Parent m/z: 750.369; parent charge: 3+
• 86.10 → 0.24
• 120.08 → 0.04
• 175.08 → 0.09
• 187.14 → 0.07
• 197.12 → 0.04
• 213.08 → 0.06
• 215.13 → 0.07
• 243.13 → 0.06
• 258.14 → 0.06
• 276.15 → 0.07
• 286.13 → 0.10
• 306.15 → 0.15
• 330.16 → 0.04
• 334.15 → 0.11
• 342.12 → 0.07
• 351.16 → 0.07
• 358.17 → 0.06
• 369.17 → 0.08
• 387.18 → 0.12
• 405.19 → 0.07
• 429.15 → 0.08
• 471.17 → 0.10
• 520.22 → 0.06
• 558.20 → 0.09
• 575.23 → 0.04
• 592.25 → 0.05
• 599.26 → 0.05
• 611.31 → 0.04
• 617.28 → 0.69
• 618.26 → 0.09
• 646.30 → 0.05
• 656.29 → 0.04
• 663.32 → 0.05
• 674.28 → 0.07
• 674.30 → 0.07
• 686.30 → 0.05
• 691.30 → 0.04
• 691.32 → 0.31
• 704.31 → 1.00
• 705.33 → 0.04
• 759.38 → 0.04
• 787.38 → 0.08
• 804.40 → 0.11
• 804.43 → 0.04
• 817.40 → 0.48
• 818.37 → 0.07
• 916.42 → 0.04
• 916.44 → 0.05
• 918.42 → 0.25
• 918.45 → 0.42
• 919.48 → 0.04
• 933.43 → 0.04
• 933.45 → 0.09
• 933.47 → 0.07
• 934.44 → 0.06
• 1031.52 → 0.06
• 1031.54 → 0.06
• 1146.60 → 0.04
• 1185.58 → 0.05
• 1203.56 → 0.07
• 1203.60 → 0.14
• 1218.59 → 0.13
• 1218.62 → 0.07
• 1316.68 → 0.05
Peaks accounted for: 276.15 = y2; 405.19 = y3; 520.22 = y4; 617.28 = y5; 704.31 = y6; 817.40 = y7; 918.45 = y8; 1031.52 = y9; 1146.60 = y10; 1203.56 = y11; 1316.68 = y12; 334.15 = b2; 592.25 = b5; 691.32 = b6; 804.40 = b7; 933.45 = b8; 1218.59 = b11; 258.14 = y2-H2O; 387.18 = y3-H2O; 599.26 = y5-H2O; 686.30 = y6-H2O; 1185.58 = y11-H2O; 575.23 = b5-NH3; 674.30 = b6-NH3; 787.38 = b7-NH3; 916.42 = b8-NH3; 306.15 = a2; 663.32 = a6; 330.16 = int(DLT); 358.17 = int(GSNV); 471.17 = int(PDEE); 86.10 = imm L/I
Putative peptide: FWGSNVIEIGDLTISPDEEK
Match confidence: very high, 99%
Also possible: n/a
Modified residues: none
Calculated mass: 2248.0899 Da
Share of listed intensity explained: 69%
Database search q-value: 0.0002
Precursor neutral mass: 2248.085 Da

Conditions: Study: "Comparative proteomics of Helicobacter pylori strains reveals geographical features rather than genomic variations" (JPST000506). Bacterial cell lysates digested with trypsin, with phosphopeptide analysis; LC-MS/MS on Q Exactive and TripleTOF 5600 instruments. Enzyme: trypsin.